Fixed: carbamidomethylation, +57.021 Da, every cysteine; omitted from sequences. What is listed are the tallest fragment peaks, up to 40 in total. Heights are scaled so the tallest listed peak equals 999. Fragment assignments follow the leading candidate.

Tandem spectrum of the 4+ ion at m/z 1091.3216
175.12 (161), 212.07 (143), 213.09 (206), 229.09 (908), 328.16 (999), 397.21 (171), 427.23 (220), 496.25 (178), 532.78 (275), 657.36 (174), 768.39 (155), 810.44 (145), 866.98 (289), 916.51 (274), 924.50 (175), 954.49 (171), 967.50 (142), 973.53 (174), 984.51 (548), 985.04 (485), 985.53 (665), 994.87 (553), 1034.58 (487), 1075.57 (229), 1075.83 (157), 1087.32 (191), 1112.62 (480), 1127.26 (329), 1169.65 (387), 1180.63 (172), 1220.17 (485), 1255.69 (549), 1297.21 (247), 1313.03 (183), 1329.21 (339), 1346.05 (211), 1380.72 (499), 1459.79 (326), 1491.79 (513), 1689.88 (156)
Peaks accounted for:
m/z 175.12: y1
m/z 532.78: y9++
m/z 810.44: y14++
m/z 866.98: y15++
m/z 916.51: y16++
m/z 985.04: y17++
m/z 1034.58: y18++
m/z 1112.62: y20++
m/z 1169.65: y21++
m/z 1220.17: y22++
m/z 1255.69: y23++
m/z 1329.21: y24++
m/z 1491.79: y27++
m/z 994.87: y27+++
m/z 1689.88: y31++
m/z 229.09: b2
m/z 328.16: b3
m/z 427.23: b4
m/z 984.51: b9
m/z 1180.63: b11
m/z 1380.72: b13
m/z 1297.21: y24-CH4SO++
m/z 1459.79: y27-CH4SO++
m/z 212.07: b2-NH3
m/z 496.25: b5-H2O
m/z 213.09: int PD
m/z 397.21: int EPVA
Interpretation: NNVVSVNKEPVAEPDIM[Oxidation]ATNGVVHVITNVLQPPANRPQER, probability 0.90
Modified residues: oxidation on M17; Calculated monoisotopic mass: 4361.2550 Da; Order taken from the database: S5-E9, P10-V11, A12-E13, P14-I16, G21-V22, T27-Q31, P32-E39

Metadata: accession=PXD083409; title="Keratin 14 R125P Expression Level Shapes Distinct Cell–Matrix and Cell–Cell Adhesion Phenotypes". The sample material stems from Homo sapiens. The sample: material: integrin adhesion complexes from keratinocytes; time: 72 h culture; extract: DTBP-crosslinked integrin adhesion complex isolation, in-gel trypsin digestion. Proteolysis: trypsin. The data come from Q Exactive HF.